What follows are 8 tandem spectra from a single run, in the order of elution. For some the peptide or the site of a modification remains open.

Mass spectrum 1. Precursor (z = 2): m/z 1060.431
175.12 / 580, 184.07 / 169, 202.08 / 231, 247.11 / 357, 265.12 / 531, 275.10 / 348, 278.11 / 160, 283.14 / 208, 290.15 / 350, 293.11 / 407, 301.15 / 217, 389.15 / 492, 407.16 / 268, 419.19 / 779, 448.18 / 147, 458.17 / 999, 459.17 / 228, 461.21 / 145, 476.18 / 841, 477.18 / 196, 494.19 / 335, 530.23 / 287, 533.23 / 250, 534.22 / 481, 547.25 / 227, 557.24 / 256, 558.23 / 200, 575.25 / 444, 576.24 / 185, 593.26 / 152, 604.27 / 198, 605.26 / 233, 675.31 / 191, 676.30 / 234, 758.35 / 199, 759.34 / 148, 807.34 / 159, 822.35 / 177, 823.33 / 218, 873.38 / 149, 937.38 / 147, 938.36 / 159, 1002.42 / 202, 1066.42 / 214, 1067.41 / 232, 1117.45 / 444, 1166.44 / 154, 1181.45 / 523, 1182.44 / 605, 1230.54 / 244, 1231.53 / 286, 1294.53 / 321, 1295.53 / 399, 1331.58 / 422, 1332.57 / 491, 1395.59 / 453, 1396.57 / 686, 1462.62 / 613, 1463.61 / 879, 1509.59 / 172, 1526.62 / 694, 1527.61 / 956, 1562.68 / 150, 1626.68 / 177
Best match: EYNSVMTLDEDM[+15.9949]AAN[+0.9840]EDR (good)
Peak labels:
175.12 / 580 = y1, 184.07 / 169 = int. NS-H2O, 202.08 / 231 = int. NS, 247.11 / 357 = ?, 265.12 / 531 = a2, 275.10 / 348 = b2-H2O, 278.11 / 160 = int. YN, 283.14 / 208 = int. NSV-H2O, 290.15 / 350 = y2, 293.11 / 407 = b2, 301.15 / 217 = int. NSV, 389.15 / 492 = b3-H2O, 407.16 / 268 = b3, 419.19 / 779 = y3, 448.18 / 147 = ?, 458.17 / 999 = ?, 459.17 / 228 = ?, 461.21 / 145 = int. MTLD, 476.18 / 841 = b4-H2O, 477.18 / 196 = ?, 494.19 / 335 = b4, 530.23 / 287 = ?, 533.23 / 250 = ?, 534.22 / 481 = y4, 547.25 / 227 = ?, 557.24 / 256 = ?, 558.23 / 200 = ?, 575.25 / 444 = b5-H2O, 576.24 / 185 = b5-NH3, 593.26 / 152 = b5, 604.27 / 198 = ?, 605.26 / 233 = y5, 675.31 / 191 = ?, 676.30 / 234 = y6, 758.35 / 199 = ?, 759.34 / 148 = y7-CH4SO, 807.34 / 159 = b7-H2O, 822.35 / 177 = ?, 823.33 / 218 = y7, 873.38 / 149 = ?, 937.38 / 147 = ?, 938.36 / 159 = y8, 1002.42 / 202 = ?, 1066.42 / 214 = ?, 1067.41 / 232 = y9, 1117.45 / 444 = ?, 1166.44 / 154 = ?, 1181.45 / 523 = ?, 1182.44 / 605 = y10, 1230.54 / 244 = ?, 1231.53 / 286 = ?, 1294.53 / 321 = ?, 1295.53 / 399 = y11, 1331.58 / 422 = ?, 1332.57 / 491 = y12-CH4SO, 1395.59 / 453 = ?, 1396.57 / 686 = y12, 1462.62 / 613 = ?, 1463.61 / 879 = y13-CH4SO, 1509.59 / 172 = y13-H2O, 1526.62 / 694 = ?, 1527.61 / 956 = y13, 1562.68 / 150 = y14-CH4SO, 1626.68 / 177 = y14

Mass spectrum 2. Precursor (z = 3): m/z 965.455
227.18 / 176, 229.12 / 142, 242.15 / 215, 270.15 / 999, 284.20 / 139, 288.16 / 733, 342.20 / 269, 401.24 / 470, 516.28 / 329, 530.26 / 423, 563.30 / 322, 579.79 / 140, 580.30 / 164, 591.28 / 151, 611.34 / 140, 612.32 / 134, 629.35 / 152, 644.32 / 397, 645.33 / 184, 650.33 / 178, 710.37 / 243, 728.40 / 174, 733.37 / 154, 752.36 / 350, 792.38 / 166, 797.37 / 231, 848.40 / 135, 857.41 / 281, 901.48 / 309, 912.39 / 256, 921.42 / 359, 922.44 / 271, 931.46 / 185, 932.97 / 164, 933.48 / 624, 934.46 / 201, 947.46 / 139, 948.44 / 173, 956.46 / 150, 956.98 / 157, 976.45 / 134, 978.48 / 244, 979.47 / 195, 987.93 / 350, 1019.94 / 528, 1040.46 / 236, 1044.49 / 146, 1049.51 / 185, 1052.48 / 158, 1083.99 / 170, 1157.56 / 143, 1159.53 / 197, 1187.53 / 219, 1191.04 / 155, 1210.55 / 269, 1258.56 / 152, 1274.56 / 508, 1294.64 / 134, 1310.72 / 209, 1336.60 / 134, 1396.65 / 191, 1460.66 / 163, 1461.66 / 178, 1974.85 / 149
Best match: AIVM[+15.9949]AHAPDHVEFSVSFQDM[+15.9949]SPQYR (fair); or AIVMAH[+15.9949]APDHVEFSVSFQDM[+15.9949]SPQYR (speculative)
The site of the modification is ambiguous.
Peak labels under the best match:
227.18 / 176 = ?, 229.12 / 142 = ?, 242.15 / 215 = ?, 270.15 / 999 = ?, 284.20 / 139 = b3, 288.16 / 733 = ?, 342.20 / 269 = ?, 401.24 / 470 = ?, 516.28 / 329 = ?, 530.26 / 423 = b10++, 563.30 / 322 = y4, 579.79 / 140 = b11++, 580.30 / 164 = b11++ M+1, 591.28 / 151 = ?, 611.34 / 140 = ?, 612.32 / 134 = ?, 629.35 / 152 = ?, 644.32 / 397 = b12++, 645.33 / 184 = ?, 650.33 / 178 = y5, 710.37 / 243 = b7, 728.40 / 174 = ?, 733.37 / 154 = y6-CH4SO, 752.36 / 350 = b14-H2O++, 792.38 / 166 = ?, 797.37 / 231 = y6, 848.40 / 135 = y7-CH4SO, 857.41 / 281 = ?, 901.48 / 309 = ?, 912.39 / 256 = y7, 921.42 / 359 = ?, 922.44 / 271 = ?, 931.46 / 185 = ?, 932.97 / 164 = ?, 933.48 / 624 = ?, 934.46 / 201 = ?, 947.46 / 139 = ?, 948.44 / 173 = ?, 956.46 / 150 = ?, 956.98 / 157 = ?, 976.45 / 134 = ?, 978.48 / 244 = ?, 979.47 / 195 = ?, 987.93 / 350 = ?, 1019.94 / 528 = ?, 1040.46 / 236 = y8, 1044.49 / 146 = ?, 1049.51 / 185 = b19++, 1052.48 / 158 = ?, 1083.99 / 170 = y18-H2O++, 1157.56 / 143 = ?, 1159.53 / 197 = ?, 1187.53 / 219 = y9, 1191.04 / 155 = ?, 1210.55 / 269 = y10-CH4SO, 1258.56 / 152 = ?, 1274.56 / 508 = y10, 1294.64 / 134 = ?, 1310.72 / 209 = ?, 1336.60 / 134 = ?, 1396.65 / 191 = y12-CH4SO, 1460.66 / 163 = y12, 1461.66 / 178 = y12 M+1, 1974.85 / 149 = ?

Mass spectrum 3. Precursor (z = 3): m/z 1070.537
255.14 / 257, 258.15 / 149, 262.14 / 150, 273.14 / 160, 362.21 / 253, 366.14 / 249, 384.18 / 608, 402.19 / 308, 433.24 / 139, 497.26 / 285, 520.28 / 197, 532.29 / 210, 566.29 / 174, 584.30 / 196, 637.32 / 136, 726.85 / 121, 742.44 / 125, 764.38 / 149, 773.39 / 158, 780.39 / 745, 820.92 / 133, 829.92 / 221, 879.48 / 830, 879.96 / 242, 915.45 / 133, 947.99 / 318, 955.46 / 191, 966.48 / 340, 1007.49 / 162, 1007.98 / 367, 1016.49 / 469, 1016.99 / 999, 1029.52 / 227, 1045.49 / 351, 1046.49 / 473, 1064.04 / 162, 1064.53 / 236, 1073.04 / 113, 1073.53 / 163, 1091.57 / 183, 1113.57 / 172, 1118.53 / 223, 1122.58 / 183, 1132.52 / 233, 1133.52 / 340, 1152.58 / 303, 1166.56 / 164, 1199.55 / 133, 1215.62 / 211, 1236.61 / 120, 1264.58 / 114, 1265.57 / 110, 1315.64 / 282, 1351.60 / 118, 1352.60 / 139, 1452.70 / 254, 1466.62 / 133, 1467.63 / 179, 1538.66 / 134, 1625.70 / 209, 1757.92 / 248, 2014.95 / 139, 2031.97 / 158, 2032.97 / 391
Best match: FRVEPLHPDQD[-18.0106]QTLVHYSVWPYSASQK (tentative); or FRVEPLHPDQDQT[-18.0106]LVHYSVWPYSASQK (speculative)
The site of the modification is ambiguous.
Peak labels under the best match:
255.14 / 257 = ?, 258.15 / 149 = y2-NH3, 262.14 / 150 = ?, 273.14 / 160 = ?, 362.21 / 253 = y3, 366.14 / 249 = ?, 384.18 / 608 = ?, 402.19 / 308 = ?, 433.24 / 139 = y4, 497.26 / 285 = ?, 520.28 / 197 = y5, 532.29 / 210 = b4, 566.29 / 174 = ?, 584.30 / 196 = ?, 637.32 / 136 = ?, 726.85 / 121 = y12++, 742.44 / 125 = b6, 764.38 / 149 = b13-H2O++, 773.39 / 158 = b13++, 780.39 / 745 = y7, 820.92 / 133 = b14-H2O++, 829.92 / 221 = b14++, 879.48 / 830 = b7, 879.96 / 242 = ?, 915.45 / 133 = ?, 947.99 / 318 = b16++, 955.46 / 191 = ?, 966.48 / 340 = y8, 1007.49 / 162 = ?, 1007.98 / 367 = ?, 1016.49 / 469 = ?, 1016.99 / 999 = ?, 1029.52 / 227 = b17++, 1045.49 / 351 = ?, 1046.49 / 473 = ?, 1064.04 / 162 = b18-H2O++, 1064.53 / 236 = precursor-H2O+++, 1073.04 / 113 = b18++, 1073.53 / 163 = b18++ M+1, 1091.57 / 183 = b9, 1113.57 / 172 = b19-H2O++, 1118.53 / 223 = ?, 1122.58 / 183 = b19++, 1132.52 / 233 = ?, 1133.52 / 340 = ?, 1152.58 / 303 = y10, 1166.56 / 164 = ?, 1199.55 / 133 = ?, 1215.62 / 211 = b20++, 1236.61 / 120 = ?, 1264.58 / 114 = ?, 1265.57 / 110 = ?, 1315.64 / 282 = y11, 1351.60 / 118 = ?, 1352.60 / 139 = ?, 1452.70 / 254 = y12, 1466.62 / 133 = ?, 1467.63 / 179 = ?, 1538.66 / 134 = ?, 1625.70 / 209 = ?, 1757.92 / 248 = b15, 2014.95 / 139 = ?, 2031.97 / 158 = ?, 2032.97 / 391 = ?

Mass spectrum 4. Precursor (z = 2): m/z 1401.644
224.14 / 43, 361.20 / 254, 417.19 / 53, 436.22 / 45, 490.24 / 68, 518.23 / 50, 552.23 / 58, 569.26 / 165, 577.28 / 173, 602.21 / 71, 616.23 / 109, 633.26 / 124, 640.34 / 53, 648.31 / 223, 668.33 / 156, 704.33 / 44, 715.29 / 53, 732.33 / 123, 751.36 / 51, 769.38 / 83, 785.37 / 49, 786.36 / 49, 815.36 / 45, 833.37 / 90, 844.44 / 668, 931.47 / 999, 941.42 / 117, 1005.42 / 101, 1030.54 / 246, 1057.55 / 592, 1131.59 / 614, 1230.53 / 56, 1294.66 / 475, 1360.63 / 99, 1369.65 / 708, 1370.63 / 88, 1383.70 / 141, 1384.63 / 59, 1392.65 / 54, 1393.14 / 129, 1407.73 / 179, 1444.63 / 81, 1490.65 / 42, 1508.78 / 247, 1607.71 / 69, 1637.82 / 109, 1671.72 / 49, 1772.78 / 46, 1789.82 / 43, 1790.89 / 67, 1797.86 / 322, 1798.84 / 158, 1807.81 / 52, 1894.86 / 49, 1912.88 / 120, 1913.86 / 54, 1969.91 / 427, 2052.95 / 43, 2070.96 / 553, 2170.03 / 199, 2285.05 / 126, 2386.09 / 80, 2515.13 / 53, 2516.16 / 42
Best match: K[+27.9949]METDVTGDC[+57.0215]ETLYTVSPVASEWR (tentative); or [+27.9949]-KMETDVTGDC[+57.0215]ETLYTVSPVASEWR (tentative)
The site of the modification is ambiguous.
Peak labels under the best match:
224.14 / 43 = ?, 361.20 / 254 = y2, 417.19 / 53 = b3, 436.22 / 45 = ?, 490.24 / 68 = y3, 518.23 / 50 = b4, 552.23 / 58 = ?, 569.26 / 165 = ?, 577.28 / 173 = y4, 602.21 / 71 = ?, 616.23 / 109 = b5-NH3, 633.26 / 124 = b5, 640.34 / 53 = ?, 648.31 / 223 = y5, 668.33 / 156 = ?, 704.33 / 44 = a6, 715.29 / 53 = b6-NH3, 732.33 / 123 = b6, 751.36 / 51 = ?, 769.38 / 83 = ?, 785.37 / 49 = ?, 786.36 / 49 = ?, 815.36 / 45 = b7-H2O, 833.37 / 90 = b7, 844.44 / 668 = y7, 931.47 / 999 = y8, 941.42 / 117 = ?, 1005.42 / 101 = b9, 1030.54 / 246 = y9, 1057.55 / 592 = ?, 1131.59 / 614 = y10, 1230.53 / 56 = ?, 1294.66 / 475 = y11, 1360.63 / 99 = ?, 1369.65 / 708 = ?, 1370.63 / 88 = ?, 1383.70 / 141 = ?, 1384.63 / 59 = ?, 1392.65 / 54 = precursor-H2O++, 1393.14 / 129 = precursor-NH3++, 1407.73 / 179 = y12, 1444.63 / 81 = ?, 1490.65 / 42 = ?, 1508.78 / 247 = y13, 1607.71 / 69 = ?, 1637.82 / 109 = y14, 1671.72 / 49 = b14, 1772.78 / 46 = ?, 1789.82 / 43 = ?, 1790.89 / 67 = ?, 1797.86 / 322 = y15, 1798.84 / 158 = ?, 1807.81 / 52 = ?, 1894.86 / 49 = y16-H2O, 1912.88 / 120 = y16, 1913.86 / 54 = ?, 1969.91 / 427 = y17, 2052.95 / 43 = y18-H2O, 2070.96 / 553 = y18, 2170.03 / 199 = y19, 2285.05 / 126 = y20, 2386.09 / 80 = y21, 2515.13 / 53 = y22, 2516.16 / 42 = ?

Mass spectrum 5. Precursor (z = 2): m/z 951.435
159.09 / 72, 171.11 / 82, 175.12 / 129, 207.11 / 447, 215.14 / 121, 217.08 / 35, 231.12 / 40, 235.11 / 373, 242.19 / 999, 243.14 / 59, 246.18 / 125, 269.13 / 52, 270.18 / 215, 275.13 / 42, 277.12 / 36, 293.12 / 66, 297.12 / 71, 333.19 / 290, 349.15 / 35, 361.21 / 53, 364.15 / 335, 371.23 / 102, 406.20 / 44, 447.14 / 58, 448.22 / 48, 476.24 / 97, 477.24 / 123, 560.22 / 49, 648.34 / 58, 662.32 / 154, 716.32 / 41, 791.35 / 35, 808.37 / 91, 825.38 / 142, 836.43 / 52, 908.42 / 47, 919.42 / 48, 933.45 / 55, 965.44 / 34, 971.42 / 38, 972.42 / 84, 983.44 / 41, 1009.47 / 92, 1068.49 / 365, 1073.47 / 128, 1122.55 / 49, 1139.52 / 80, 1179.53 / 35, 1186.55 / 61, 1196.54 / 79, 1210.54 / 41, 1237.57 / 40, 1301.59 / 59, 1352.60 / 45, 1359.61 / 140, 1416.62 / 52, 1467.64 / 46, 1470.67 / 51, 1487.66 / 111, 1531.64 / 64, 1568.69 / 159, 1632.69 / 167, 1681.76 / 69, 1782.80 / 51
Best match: K[+27.9949]ITDDDLTM[+15.9949]YWDDVK (good)
Peak labels:
159.09 / 72 = immonium W, 171.11 / 82 = ?, 175.12 / 129 = ?, 207.11 / 447 = ?, 215.14 / 121 = ?, 217.08 / 35 = ?, 231.12 / 40 = ?, 235.11 / 373 = ?, 242.19 / 999 = a2, 243.14 / 59 = ?, 246.18 / 125 = y2, 269.13 / 52 = ?, 270.18 / 215 = b2, 275.13 / 42 = ?, 277.12 / 36 = ?, 293.12 / 66 = ?, 297.12 / 71 = ?, 333.19 / 290 = ?, 349.15 / 35 = ?, 361.21 / 53 = y3, 364.15 / 335 = ?, 371.23 / 102 = b3, 406.20 / 44 = b7-H2O++, 447.14 / 58 = int. TDDD, 448.22 / 48 = ?, 476.24 / 97 = y4, 477.24 / 123 = ?, 560.22 / 49 = ?, 648.34 / 58 = ?, 662.32 / 154 = y5, 716.32 / 41 = b6, 791.35 / 35 = ?, 808.37 / 91 = ?, 825.38 / 142 = y6, 836.43 / 52 = ?, 908.42 / 47 = y7-CH4SO, 919.42 / 48 = ?, 933.45 / 55 = ?, 965.44 / 34 = ?, 971.42 / 38 = ?, 972.42 / 84 = y7, 983.44 / 41 = ?, 1009.47 / 92 = y8-CH4SO, 1068.49 / 365 = ?, 1073.47 / 128 = y8, 1122.55 / 49 = y9-CH4SO, 1139.52 / 80 = ?, 1179.53 / 35 = ?, 1186.55 / 61 = y9, 1196.54 / 79 = ?, 1210.54 / 41 = ?, 1237.57 / 40 = ?, 1301.59 / 59 = y10, 1352.60 / 45 = y11-CH4SO, 1359.61 / 140 = ?, 1416.62 / 52 = y11, 1467.64 / 46 = y12-CH4SO, 1470.67 / 51 = ?, 1487.66 / 111 = ?, 1531.64 / 64 = y12, 1568.69 / 159 = y13-CH4SO, 1632.69 / 167 = y13, 1681.76 / 69 = ?, 1782.80 / 51 = ?

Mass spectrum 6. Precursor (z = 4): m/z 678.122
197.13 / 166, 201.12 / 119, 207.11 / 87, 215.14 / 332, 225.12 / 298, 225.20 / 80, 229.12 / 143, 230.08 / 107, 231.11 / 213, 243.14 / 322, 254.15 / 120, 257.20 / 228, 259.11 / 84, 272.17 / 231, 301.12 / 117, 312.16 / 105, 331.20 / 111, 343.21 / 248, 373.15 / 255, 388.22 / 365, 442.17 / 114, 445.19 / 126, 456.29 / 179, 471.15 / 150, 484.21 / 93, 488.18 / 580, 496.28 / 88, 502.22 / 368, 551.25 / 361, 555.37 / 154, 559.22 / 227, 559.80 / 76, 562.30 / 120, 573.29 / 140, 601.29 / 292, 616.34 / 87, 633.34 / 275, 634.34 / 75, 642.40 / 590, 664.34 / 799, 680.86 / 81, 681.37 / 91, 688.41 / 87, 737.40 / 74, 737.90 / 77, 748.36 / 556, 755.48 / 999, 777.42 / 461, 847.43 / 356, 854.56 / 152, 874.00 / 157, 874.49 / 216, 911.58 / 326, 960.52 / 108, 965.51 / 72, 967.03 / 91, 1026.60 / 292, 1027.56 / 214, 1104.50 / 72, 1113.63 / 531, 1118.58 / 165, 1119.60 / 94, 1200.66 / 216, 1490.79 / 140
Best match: KKPVALLMHGLLGSADDWLLM[+31.9898]GPSK (tentative)
Peak labels:
197.13 / 166 = ?, 201.12 / 119 = ?, 207.11 / 87 = ?, 215.14 / 332 = ?, 225.12 / 298 = ?, 225.20 / 80 = ?, 229.12 / 143 = ?, 230.08 / 107 = ?, 231.11 / 213 = ?, 243.14 / 322 = ?, 254.15 / 120 = ?, 257.20 / 228 = b2, 259.11 / 84 = ?, 272.17 / 231 = ?, 301.12 / 117 = ?, 312.16 / 105 = ?, 331.20 / 111 = y3, 343.21 / 248 = ?, 373.15 / 255 = ?, 388.22 / 365 = y4, 442.17 / 114 = ?, 445.19 / 126 = ?, 456.29 / 179 = ?, 471.15 / 150 = ?, 484.21 / 93 = ?, 488.18 / 580 = int. ADDW, 496.28 / 88 = ?, 502.22 / 368 = ?, 551.25 / 361 = y5, 555.37 / 154 = ?, 559.22 / 227 = ?, 559.80 / 76 = ?, 562.30 / 120 = ?, 573.29 / 140 = ?, 601.29 / 292 = ?, 616.34 / 87 = ?, 633.34 / 275 = ?, 634.34 / 75 = ?, 642.40 / 590 = ?, 664.34 / 799 = y6, 680.86 / 81 = ?, 681.37 / 91 = ?, 688.41 / 87 = ?, 737.40 / 74 = ?, 737.90 / 77 = ?, 748.36 / 556 = ?, 755.48 / 999 = ?, 777.42 / 461 = y7, 847.43 / 356 = ?, 854.56 / 152 = ?, 874.00 / 157 = ?, 874.49 / 216 = ?, 911.58 / 326 = ?, 960.52 / 108 = ?, 965.51 / 72 = ?, 967.03 / 91 = b18++, 1026.60 / 292 = ?, 1027.56 / 214 = ?, 1104.50 / 72 = ?, 1113.63 / 531 = ?, 1118.58 / 165 = ?, 1119.60 / 94 = ?, 1200.66 / 216 = ?, 1490.79 / 140 = ?

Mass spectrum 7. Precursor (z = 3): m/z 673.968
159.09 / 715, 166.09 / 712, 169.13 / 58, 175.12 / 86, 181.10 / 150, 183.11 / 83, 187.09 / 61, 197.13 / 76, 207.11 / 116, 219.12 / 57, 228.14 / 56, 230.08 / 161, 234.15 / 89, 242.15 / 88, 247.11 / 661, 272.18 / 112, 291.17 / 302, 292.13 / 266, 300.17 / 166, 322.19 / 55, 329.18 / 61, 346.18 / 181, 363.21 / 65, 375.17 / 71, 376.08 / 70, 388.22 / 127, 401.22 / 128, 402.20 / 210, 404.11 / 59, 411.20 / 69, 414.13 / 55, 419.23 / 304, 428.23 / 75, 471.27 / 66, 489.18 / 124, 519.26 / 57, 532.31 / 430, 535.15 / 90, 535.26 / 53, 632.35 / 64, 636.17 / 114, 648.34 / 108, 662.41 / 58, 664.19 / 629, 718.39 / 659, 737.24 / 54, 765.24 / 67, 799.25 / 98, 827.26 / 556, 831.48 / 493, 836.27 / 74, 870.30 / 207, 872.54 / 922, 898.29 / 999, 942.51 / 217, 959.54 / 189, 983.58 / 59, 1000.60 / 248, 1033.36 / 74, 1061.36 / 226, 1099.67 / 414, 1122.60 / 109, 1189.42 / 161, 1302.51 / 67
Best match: M[+15.9949]NC[+57.0215]ME[-18.0106]YAYQLWLQGSK (fair); or MNC[+57.0215]M[+15.9949]E[-18.0106]YAYQLWLQGSK (speculative)
The site of the modification is ambiguous.
Peak labels under the best match:
159.09 / 715 = immonium W, 166.09 / 712 = ?, 169.13 / 58 = ?, 175.12 / 86 = ?, 181.10 / 150 = ?, 183.11 / 83 = ?, 187.09 / 61 = ?, 197.13 / 76 = ?, 207.11 / 116 = ?, 219.12 / 57 = ?, 228.14 / 56 = ?, 230.08 / 161 = ?, 234.15 / 89 = y2, 242.15 / 88 = int. QL, 247.11 / 661 = ?, 272.18 / 112 = int. LW-CO, 291.17 / 302 = y3, 292.13 / 266 = int. YQ, 300.17 / 166 = int. LW, 322.19 / 55 = ?, 329.18 / 61 = ?, 346.18 / 181 = ?, 363.21 / 65 = ?, 375.17 / 71 = ?, 376.08 / 70 = ?, 388.22 / 127 = ?, 401.22 / 128 = y4-H2O, 402.20 / 210 = y4-NH3, 404.11 / 59 = b3-H2O, 411.20 / 69 = ?, 414.13 / 55 = ?, 419.23 / 304 = y4, 428.23 / 75 = int. QLW, 471.27 / 66 = y8-H2O++, 489.18 / 124 = ?, 519.26 / 57 = ?, 532.31 / 430 = y5, 535.15 / 90 = b4-H2O, 535.26 / 53 = ?, 632.35 / 64 = ?, 636.17 / 114 = ?, 648.34 / 108 = ?, 662.41 / 58 = ?, 664.19 / 629 = b5, 718.39 / 659 = y6, 737.24 / 54 = ?, 765.24 / 67 = ?, 799.25 / 98 = ?, 827.26 / 556 = b6, 831.48 / 493 = y7, 836.27 / 74 = ?, 870.30 / 207 = a7, 872.54 / 922 = ?, 898.29 / 999 = b7, 942.51 / 217 = y8-NH3, 959.54 / 189 = y8, 983.58 / 59 = ?, 1000.60 / 248 = ?, 1033.36 / 74 = a8, 1061.36 / 226 = b8, 1099.67 / 414 = ?, 1122.60 / 109 = y9, 1189.42 / 161 = b9, 1302.51 / 67 = b10

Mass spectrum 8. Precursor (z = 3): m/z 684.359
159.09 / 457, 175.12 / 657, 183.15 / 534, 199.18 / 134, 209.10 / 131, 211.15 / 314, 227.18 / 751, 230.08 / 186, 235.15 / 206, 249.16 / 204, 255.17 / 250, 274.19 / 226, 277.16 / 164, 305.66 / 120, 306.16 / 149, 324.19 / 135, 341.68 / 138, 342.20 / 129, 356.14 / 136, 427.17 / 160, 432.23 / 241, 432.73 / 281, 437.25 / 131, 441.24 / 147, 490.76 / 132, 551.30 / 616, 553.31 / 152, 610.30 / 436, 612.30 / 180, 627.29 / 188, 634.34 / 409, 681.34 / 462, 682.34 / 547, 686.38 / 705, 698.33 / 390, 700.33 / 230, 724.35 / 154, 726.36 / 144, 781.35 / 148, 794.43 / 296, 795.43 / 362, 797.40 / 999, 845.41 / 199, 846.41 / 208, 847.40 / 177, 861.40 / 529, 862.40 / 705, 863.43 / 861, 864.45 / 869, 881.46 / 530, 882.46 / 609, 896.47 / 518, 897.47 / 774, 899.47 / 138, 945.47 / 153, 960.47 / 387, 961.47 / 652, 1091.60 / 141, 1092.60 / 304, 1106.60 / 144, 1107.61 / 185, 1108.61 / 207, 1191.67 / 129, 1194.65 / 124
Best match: [+42.0106]-IVSMHALSPIVYM[+15.9949]NYVR (good)
Peak labels:
159.09 / 457 = ?, 175.12 / 657 = y1, 183.15 / 534 = ?, 199.18 / 134 = ?, 209.10 / 131 = ?, 211.15 / 314 = ?, 227.18 / 751 = a2, 230.08 / 186 = ?, 235.15 / 206 = ?, 249.16 / 204 = ?, 255.17 / 250 = b2, 274.19 / 226 = y2, 277.16 / 164 = ?, 305.66 / 120 = b5++, 306.16 / 149 = ?, 324.19 / 135 = b3-H2O, 341.68 / 138 = ?, 342.20 / 129 = b3, 356.14 / 136 = int. SMH, 427.17 / 160 = ?, 432.23 / 241 = b8-H2O++, 432.73 / 281 = ?, 437.25 / 131 = y3, 441.24 / 147 = b8++, 490.76 / 132 = ?, 551.30 / 616 = y4, 553.31 / 152 = ?, 610.30 / 436 = b5, 612.30 / 180 = ?, 627.29 / 188 = ?, 634.34 / 409 = y5-CH4SO, 681.34 / 462 = b6, 682.34 / 547 = ?, 686.38 / 705 = ?, 698.33 / 390 = y5, 700.33 / 230 = ?, 724.35 / 154 = ?, 726.36 / 144 = ?, 781.35 / 148 = ?, 794.43 / 296 = b7, 795.43 / 362 = ?, 797.40 / 999 = y6-CH4SO, 845.41 / 199 = ?, 846.41 / 208 = ?, 847.40 / 177 = ?, 861.40 / 529 = y6, 862.40 / 705 = ?, 863.43 / 861 = ?, 864.45 / 869 = ?, 881.46 / 530 = b8, 882.46 / 609 = ?, 896.47 / 518 = y7-CH4SO, 897.47 / 774 = ?, 899.47 / 138 = ?, 945.47 / 153 = ?, 960.47 / 387 = y7, 961.47 / 652 = ?, 1091.60 / 141 = b10, 1092.60 / 304 = ?, 1106.60 / 144 = y9-CH4SO, 1107.61 / 185 = y9-CH4SO M+1, 1108.61 / 207 = y9-CH4SO M+2, 1191.67 / 129 = ?, 1194.65 / 124 = ?

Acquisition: The analysed material came from Bombyx mori. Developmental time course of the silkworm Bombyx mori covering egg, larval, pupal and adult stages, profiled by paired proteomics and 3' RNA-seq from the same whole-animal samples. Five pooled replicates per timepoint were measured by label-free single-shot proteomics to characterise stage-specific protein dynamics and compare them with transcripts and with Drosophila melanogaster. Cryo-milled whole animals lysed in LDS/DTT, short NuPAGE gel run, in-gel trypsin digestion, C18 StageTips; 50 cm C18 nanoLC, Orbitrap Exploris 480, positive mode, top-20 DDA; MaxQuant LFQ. Experimental condition: material: whole animal; time: egg, freshly laid (white); stage: egg. Proteins were proteolysed with trypsin. The measurements used Orbitrap Exploris 480 as the mass spectrometer and HCD for fragmentation.